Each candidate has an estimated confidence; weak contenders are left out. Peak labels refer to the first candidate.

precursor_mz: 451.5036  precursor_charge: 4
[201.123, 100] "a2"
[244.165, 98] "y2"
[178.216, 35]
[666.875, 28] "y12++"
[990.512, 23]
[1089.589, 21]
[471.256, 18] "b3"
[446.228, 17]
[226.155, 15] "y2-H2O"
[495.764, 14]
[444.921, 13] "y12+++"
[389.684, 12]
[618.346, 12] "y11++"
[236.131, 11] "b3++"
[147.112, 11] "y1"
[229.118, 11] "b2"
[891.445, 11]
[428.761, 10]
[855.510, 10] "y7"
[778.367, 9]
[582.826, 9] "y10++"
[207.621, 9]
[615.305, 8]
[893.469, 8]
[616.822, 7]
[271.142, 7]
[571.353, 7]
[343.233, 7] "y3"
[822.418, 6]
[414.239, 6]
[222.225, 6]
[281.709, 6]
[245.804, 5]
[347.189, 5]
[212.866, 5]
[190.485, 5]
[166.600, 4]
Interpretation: DIK[GG]PAATHHYLVVPK, 0.99
Mods: a diglycine remnant of ubiquitin on K3 | Molecular formula: C83H131N23O22 | Bond coverage: 8 of 14 | Source protein: Adenosine 5'-monophosphoramidase HINT3 (HINT3, Q9NQE9) | Location: 76-90 | Taxon: Homo sapiens | Residues whose order the peaks leave open: D1-I2, A6-H8, H9-V12

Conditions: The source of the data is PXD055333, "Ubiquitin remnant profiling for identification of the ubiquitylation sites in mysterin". The origin of the sample is Homo sapiens. The study maps ubiquitylation sites in the ubiquitin ligase mysterin by ubiquitin remnant (K-ε-GG) profiling. HEK293T cells transiently expressed FLAG-tagged wild-type mysterin or its RING finger, RZ finger, ATPase, or combined mutants, or an empty mock control, each in duplicate. The sample: strain: HEK293T; material: cells; extract: K-ε-GG ubiquitin remnant peptide enrichment. The digestion used trypsin. Instrument: Orbitrap Fusion Lumos (fragmentation by HCD).